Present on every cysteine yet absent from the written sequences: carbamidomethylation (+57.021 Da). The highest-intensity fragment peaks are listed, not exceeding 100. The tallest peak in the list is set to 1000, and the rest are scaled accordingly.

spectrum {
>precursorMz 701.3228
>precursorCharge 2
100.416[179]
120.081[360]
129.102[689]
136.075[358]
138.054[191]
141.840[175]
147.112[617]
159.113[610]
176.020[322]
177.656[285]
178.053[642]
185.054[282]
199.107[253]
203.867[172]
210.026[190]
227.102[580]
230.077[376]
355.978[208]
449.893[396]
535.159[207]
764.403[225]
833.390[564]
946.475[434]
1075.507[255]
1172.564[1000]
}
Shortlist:
#1 DNPELADELEEK (90%)
Modifications: none | Molecular formula: C58H92N14O26 | Share of listed intensity explained: 41% | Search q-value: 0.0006 | Protein: Protein RecA (recA, A5FLA2) | Position in protein: 313-324
Fragment assignments:
- y1, 147.112
- y7, 833.390
- y8, 946.475
- y9, 1075.507
- y10, 1172.564
- b2, 230.077
- y1-H2O, 129.102

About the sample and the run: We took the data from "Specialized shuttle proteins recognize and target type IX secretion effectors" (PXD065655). The sample was sourced from Flavobacterium johnsoniae. The sample: strain: CJ1827 (streptomycin-resistant derivative of ATCC 17061); material: cell lysate; medium: Casitone Yeast Extract (CYE); extract: anti-GFP co-immunoprecipitation after DSSO cross-linking. Protease for the digest: trypsin. Measured on Q Exactive Plus. These are deconvoluted peaks, so an ion of higher charge, the precursor included, can appear at its 1+ m/z.